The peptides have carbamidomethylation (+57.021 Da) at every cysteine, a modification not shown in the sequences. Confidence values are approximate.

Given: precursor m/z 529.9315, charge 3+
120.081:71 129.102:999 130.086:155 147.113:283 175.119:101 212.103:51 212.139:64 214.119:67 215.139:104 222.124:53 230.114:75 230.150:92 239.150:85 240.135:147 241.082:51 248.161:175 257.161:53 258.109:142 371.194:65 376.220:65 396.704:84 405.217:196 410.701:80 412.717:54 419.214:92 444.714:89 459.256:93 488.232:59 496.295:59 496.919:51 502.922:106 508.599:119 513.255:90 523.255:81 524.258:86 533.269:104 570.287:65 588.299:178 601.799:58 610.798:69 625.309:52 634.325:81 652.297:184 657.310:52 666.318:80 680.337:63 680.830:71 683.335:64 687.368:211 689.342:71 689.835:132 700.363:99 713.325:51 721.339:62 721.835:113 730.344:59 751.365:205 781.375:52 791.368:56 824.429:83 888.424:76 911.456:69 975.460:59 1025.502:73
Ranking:
* KQEINSHVEM(+15.99)QTK: 99%
Modifications: oxidation on M10
Theoretical neutral mass: 1586.7723 Da
Mass error: +0.3 ppm
Cleavages seen: 11 of 12
Protein: Thyroxine-binding globulin (SERPINA7, P05543)
Location: 170-182
Species: Homo sapiens
Observed mass: 1586.773 Da
Marked peaks: 120.081: b2-H2O++; 129.102: y1-H2O; 130.086: y1-NH3; 147.113: y1; 212.103: QT-H2O internal; 230.114: QT internal; 230.150: y2-H2O; 239.150: b2-H2O; 240.135: b2-NH3; 248.161: y2; 257.161: b2; 258.109: QE internal; 371.194: QEI internal; 376.220: y3; 410.701: b7-NH3++; 412.717: y7-CH4SO++; 419.214: b7++; 444.714: y7++; 459.256: y4-CH4SO; 488.232: y8++; 508.599: p-CH4SO+++; 523.255: y4; 524.258: p-NH3+++; 533.269: b9++; 588.299: y5-CH4SO; 601.799: y10++; 652.297: y5; 657.310: y11-H2O++; 666.318: y11++; 683.335: b6-NH3; 687.368: y6-CH4SO; 700.363: b6; 721.339: b12++; 721.835: y12-NH3++; 730.344: y12++; 751.365: y6; 824.429: y7-CH4SO; 888.424: y7; 911.456: y8-CH4SO; 975.460: y8; 1025.502: y9-CH4SO

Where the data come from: The sample derives from Homo sapiens. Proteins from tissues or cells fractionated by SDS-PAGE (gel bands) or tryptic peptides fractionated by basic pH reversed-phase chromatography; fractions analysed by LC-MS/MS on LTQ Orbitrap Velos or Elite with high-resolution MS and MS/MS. Acquired with HCD fragmentation.